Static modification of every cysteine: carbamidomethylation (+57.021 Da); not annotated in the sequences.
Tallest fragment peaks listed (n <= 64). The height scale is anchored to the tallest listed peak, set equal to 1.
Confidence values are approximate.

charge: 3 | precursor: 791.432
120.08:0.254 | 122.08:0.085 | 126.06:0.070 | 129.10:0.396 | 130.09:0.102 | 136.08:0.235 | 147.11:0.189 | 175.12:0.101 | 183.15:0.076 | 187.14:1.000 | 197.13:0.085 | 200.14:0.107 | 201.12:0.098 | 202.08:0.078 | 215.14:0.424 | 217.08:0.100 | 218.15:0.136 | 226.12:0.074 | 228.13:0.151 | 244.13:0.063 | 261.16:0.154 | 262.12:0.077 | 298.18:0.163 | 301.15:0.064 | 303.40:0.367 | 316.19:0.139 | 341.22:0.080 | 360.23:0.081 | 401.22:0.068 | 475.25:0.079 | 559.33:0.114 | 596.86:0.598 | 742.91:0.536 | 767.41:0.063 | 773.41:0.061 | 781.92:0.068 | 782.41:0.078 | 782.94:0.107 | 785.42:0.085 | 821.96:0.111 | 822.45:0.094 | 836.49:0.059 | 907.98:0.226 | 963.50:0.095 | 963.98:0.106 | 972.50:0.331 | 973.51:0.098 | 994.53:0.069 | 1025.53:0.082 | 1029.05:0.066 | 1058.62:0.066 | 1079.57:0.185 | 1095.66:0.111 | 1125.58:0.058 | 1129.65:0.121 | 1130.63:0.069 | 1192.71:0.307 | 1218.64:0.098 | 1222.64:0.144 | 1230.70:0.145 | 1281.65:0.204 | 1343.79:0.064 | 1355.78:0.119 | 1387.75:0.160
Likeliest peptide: TITIEGDGNQLTAEELKDIIAK (0.90)
Mods: none | Molecular formula: C102H174N26O38 | Monoisotopic mass: 2371.2482 Da | Backbone bonds with an ion: 11 of 21 | Order taken from the database: T1-I2, G6-D7, G8-Q10, E14-I20
Peak labels: [(147.11, "y1"), (218.15, "y2"), (1058.62, "y9"), (1129.65, "y10"), (1230.70, "y11"), (1343.79, "y12"), (821.96, "y15(2+)"), (907.98, "y17(2+)"), (972.50, "y18(2+)"), (1029.05, "y19(2+)"), (1079.57, "y20(2+)"), (215.14, "b2"), (316.19, "b3"), (129.10, "y1-H2O"), (130.09, "y1-NH3"), (200.14, "y2-H2O"), (201.12, "y2-NH3"), (963.50, "y18-H2O(2+)"), (963.98, "y18-NH3(2+)"), (197.13, "b2-H2O"), (298.18, "b3-H2O"), (187.14, "a2"), (785.42, "parent-H2O(3+)")]

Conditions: The digesting enzyme was trypsin. Fragmentation by HCD.